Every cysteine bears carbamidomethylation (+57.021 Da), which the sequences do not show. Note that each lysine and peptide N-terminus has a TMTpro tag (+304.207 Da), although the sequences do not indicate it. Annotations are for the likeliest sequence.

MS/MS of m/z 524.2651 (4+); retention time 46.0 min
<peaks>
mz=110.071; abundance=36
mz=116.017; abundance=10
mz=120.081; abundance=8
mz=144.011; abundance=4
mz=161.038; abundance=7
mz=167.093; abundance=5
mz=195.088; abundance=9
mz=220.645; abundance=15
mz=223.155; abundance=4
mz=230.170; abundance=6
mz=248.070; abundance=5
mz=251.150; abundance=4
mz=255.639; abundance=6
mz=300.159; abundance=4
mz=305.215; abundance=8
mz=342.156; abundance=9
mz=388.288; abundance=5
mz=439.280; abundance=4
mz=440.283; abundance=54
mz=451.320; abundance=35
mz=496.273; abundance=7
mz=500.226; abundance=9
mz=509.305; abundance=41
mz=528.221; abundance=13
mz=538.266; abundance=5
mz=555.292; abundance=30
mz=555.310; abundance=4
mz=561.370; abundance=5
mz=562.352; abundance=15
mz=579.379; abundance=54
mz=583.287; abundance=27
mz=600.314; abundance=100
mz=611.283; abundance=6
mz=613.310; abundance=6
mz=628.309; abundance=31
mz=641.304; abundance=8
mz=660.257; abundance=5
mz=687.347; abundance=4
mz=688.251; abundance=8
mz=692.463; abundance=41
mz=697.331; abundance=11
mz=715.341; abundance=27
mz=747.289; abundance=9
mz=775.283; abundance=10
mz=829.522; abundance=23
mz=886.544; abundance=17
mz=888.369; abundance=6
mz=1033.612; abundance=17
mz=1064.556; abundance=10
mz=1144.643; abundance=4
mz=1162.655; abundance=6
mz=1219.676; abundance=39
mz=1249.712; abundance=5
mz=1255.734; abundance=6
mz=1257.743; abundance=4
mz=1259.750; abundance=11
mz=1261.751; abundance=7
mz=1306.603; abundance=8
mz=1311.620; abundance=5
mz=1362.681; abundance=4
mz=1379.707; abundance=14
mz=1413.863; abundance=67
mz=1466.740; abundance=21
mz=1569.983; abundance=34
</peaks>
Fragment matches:
immonium H: 110.07
immonium F: 120.08
int GH-28: 167.09
int GH: 195.09
int HI-28: 223.16
int SC: 248.07
int HI: 251.15
cleaved tag: 305.22
int FGH: 342.16
y1: 451.32
y2-18: 561.37
y2-17: 562.35
y2: 579.38
a2: 600.31
b2: 628.31
a3: 687.35
y3: 692.46
b3-18: 697.33
b3: 715.34
y4: 829.52
y5: 886.54
y6: 1033.61
y7-18: 1144.64
y7: 1162.66
y8: 1219.68
y9-17: 1362.68
y9: 1379.71
y10: 1466.74
Best candidate: CYSCGEFGHIQK
ID confidence: firm, 99%
Modified residues: only the fixed ones
Chemical formula: C79[13C]14H142N20[15N]4O26S2
Calculated monoisotopic mass: 2093.0320 Da
Matched intensity: 54%
Bond coverage: 10 of 11
Precursor neutral mass: 2093.031 Da

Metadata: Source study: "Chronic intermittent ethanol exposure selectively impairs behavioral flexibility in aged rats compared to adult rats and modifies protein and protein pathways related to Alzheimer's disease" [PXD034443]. Organism: Rattus norvegicus. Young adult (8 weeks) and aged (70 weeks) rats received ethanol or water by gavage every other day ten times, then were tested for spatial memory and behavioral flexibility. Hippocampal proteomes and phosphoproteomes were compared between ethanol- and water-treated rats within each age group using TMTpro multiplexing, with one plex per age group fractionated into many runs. Cleaved with trypsin. For these measurements the instrument was Q Exactive HF.